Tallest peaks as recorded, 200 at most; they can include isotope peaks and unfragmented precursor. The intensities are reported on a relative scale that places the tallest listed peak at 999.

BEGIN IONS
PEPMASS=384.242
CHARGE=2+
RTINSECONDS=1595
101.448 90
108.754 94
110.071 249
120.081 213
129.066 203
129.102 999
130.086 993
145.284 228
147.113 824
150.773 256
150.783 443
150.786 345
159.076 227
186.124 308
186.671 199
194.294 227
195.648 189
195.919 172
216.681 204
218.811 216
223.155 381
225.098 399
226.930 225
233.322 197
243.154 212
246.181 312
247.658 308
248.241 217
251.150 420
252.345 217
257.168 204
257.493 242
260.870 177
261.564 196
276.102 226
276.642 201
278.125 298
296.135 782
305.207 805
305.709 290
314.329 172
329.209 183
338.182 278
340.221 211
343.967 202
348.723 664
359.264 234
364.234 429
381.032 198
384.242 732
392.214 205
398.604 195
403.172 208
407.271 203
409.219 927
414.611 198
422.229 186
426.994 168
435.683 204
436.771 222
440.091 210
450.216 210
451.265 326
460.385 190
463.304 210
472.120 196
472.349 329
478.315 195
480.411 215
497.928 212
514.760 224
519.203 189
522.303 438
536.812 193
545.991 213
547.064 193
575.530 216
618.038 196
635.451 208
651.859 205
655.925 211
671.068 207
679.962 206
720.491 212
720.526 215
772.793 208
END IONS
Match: ASHLLVK, probability 99%
Modified residues: none | Molecular formula: C35H62N10O9 | Monoisotopic mass: 766.4701 Da | Bond coverage: 6 of 6 | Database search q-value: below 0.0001 | From protein: Peptidyl-prolyl cis-trans isomerase (CHLRE_16g671900v5, A8J3E3) | Protein positions: 149-155 | Species: Chlamydomonas reinhardtii
Ions assigned: 147.113 = y1, 246.181 = y2, 359.264 = y3, 472.349 = y4, 305.207 = y5(2+), 348.723 = y6(2+), 159.076 = b2, 296.135 = b3, 409.219 = b4, 522.303 = b5, 129.102 = y1-H2O, 130.086 = y1-NH3, 278.125 = b3-H2O, 384.242 = prec(2+), 338.182 = SHL internal, 364.234 = HLL internal, 451.265 = SHLL internal, 463.304 = HLLV internal, 110.071 = H immonium, 305.709 = y5(2+)+i

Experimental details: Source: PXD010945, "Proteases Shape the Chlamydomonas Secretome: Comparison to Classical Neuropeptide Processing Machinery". Taxonomy: Chlamydomonas reinhardtii. Sample details: material: soluble secretome of mating gametes; extract: SDS-PAGE gel slice, tryptic digest. The sample was digested using trypsin. Source instrument: Orbitrap Fusion.